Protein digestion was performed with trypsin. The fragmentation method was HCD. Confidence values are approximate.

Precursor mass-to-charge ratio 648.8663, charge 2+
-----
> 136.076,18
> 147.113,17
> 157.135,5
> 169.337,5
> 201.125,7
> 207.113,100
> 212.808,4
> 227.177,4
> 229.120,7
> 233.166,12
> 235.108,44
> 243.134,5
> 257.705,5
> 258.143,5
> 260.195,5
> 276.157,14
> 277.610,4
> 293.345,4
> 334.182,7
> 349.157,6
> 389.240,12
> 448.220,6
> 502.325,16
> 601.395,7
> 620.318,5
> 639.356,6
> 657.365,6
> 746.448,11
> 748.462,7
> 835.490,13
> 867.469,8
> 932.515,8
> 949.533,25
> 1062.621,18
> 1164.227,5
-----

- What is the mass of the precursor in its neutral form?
  M = (m/z − 1.00728) × 2 = 1295.718 Da.

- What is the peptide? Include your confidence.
  SFLNSFVLLEK
How sure: 99%

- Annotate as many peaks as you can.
  y1 (147.11) | a2 (207.11) | internal LL (227.18) | b2 (235.11) | internal LE (243.13) | y2-H2O (258.14) | y2 (276.16) | y3 (389.24) | internal NSFV (448.22) | y4 (502.33) | y5 (601.40) | y6 (748.46) | y7 (835.49) | y8-NH3 (932.52) | y8 (949.53) | y9 (1062.62)